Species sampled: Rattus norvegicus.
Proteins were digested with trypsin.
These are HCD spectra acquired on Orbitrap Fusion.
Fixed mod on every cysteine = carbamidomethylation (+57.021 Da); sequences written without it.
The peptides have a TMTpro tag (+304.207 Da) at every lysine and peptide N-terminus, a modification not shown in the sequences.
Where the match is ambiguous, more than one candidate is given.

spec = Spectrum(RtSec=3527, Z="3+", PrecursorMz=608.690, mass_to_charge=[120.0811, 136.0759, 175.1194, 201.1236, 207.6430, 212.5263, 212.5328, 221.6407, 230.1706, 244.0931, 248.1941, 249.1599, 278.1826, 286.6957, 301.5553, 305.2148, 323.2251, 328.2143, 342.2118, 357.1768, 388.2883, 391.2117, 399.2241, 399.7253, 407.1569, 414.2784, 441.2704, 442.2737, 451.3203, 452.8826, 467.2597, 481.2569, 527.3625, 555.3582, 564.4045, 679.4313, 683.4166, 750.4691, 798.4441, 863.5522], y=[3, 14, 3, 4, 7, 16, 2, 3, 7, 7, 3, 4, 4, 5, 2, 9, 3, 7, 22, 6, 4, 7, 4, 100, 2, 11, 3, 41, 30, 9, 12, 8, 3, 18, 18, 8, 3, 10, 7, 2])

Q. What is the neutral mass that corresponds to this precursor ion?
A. Subtract 1.00728 from the m/z and multiply the result by 3: 1823.048 Da.

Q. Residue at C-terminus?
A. Residue: lysine (K).

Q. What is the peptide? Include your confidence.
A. HLQDYLADLK
Probability correct: 0.99
Other possibilities: -

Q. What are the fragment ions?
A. y1 451.3203; y2 564.4045; y3 679.4313; y4 750.4691; y5 863.5522; b1 442.2737; b1²⁺ 221.6407; b2 555.3582; b2²⁺ 278.1826; b3 683.4166; b3²⁺ 342.2118; b4 798.4441; b4²⁺ 399.7253; b5²⁺ 481.2569; b4-NH3²⁺ 391.2117; a1 414.2784; a2 527.3625; int QD 244.0931; int LQD 357.1768; int QDY 407.1569; imm Y 136.0759; intact tag 305.2148

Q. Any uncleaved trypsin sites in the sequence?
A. It has none.

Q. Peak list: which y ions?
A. y1, y2, y3, y4 and y5.